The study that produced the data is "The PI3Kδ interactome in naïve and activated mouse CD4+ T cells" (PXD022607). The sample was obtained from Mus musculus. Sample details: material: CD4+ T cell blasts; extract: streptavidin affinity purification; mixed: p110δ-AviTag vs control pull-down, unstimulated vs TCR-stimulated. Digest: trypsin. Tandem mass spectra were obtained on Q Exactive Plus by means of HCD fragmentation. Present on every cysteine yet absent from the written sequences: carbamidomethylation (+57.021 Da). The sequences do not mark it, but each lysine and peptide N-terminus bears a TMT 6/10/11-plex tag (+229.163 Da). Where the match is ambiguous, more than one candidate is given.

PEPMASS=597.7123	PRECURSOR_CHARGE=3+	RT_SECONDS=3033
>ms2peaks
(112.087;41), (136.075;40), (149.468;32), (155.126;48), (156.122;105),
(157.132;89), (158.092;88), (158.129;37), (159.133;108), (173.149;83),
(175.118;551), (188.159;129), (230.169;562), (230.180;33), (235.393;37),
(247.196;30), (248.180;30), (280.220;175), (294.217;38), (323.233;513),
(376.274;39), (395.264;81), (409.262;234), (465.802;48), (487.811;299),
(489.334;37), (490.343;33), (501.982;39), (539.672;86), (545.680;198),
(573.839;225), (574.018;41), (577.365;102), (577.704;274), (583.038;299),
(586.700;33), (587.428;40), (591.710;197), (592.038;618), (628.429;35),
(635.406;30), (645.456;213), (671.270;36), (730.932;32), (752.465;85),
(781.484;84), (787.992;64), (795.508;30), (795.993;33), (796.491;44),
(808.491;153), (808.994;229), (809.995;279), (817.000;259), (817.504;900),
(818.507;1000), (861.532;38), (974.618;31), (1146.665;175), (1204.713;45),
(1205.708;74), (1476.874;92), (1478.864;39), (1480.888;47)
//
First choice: KTEITDKLR
ID confidence: almost certain
PTMs: only the fixed ones
Formula: C71[13C]12H146N17[15N]3O22
Backbone bonds with an ion: 6 of 8
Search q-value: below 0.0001
Protein match: RuvB-like 1 (Ruvbl1, P60122)
Location: 268-276
Protein's organism: Mus musculus
Order not fixed by the main ion series: T2-E3, T5-D6
Assignments: 817.504 -> b3, 592.038 -> p-NH3+++, 230.169 -> whole tag, 175.118 -> y1, 323.233 -> y3++, 487.811 -> y6++, 409.262 -> b3++, 573.839 -> b6++, 645.456 -> y3, 591.710 -> p-H2O+++, 1146.665 -> b6, 158.092 -> y1-NH3, 752.465 -> b7++, 465.802 -> b4++, 1204.713 -> y8, 112.087 -> immonium R-NH3, 587.428 -> b1, 294.217 -> b1++, 861.532 -> y5, 628.429 -> y3-NH3, 974.618 -> y6